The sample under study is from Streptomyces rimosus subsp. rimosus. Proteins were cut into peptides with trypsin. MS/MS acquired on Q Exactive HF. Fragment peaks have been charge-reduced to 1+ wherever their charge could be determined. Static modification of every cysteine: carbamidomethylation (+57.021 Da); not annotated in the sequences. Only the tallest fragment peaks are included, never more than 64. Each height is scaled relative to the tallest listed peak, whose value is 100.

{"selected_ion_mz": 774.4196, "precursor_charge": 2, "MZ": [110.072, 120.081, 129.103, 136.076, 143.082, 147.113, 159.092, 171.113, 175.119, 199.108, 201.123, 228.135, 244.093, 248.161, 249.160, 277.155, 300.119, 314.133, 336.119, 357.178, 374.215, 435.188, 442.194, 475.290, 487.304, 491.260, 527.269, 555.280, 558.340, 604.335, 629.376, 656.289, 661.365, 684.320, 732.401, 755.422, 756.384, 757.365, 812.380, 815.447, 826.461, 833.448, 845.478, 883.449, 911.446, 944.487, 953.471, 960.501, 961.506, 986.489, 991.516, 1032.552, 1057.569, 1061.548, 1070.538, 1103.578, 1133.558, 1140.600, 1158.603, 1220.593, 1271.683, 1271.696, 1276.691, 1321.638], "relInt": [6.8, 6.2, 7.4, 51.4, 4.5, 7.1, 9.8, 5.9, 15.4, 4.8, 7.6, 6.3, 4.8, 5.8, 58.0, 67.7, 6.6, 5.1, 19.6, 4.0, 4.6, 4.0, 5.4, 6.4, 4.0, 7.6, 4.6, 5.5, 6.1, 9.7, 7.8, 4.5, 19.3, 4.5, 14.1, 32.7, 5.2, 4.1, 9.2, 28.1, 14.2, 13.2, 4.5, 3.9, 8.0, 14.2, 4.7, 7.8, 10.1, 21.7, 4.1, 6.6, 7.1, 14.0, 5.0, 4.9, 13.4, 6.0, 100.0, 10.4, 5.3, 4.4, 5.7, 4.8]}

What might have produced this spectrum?
LYIPTDQLEQVTK (0.99)

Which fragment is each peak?
* 129.10 = y1-H2O
* 136.08 = imm. Y
* 147.11 = y1
* 171.11 = int PT-CO
* 199.11 = int PT
* 201.12 = int VT
* 228.14 = int QV
* 244.09 = int DQ
* 248.16 = y2
* 249.16 = a2
* 277.16 = b2
* 357.18 = int DQL
* 442.19 = int PTDQ
* 475.29 = y4
* 555.28 = int PTDQL
* 604.34 = y5
* 684.32 = int PTDQLE
* 845.48 = y7
* 960.50 = y8
* 1061.55 = y9
* 1140.60 = y10-H2O
* 1158.60 = y10
* 1271.68 = y11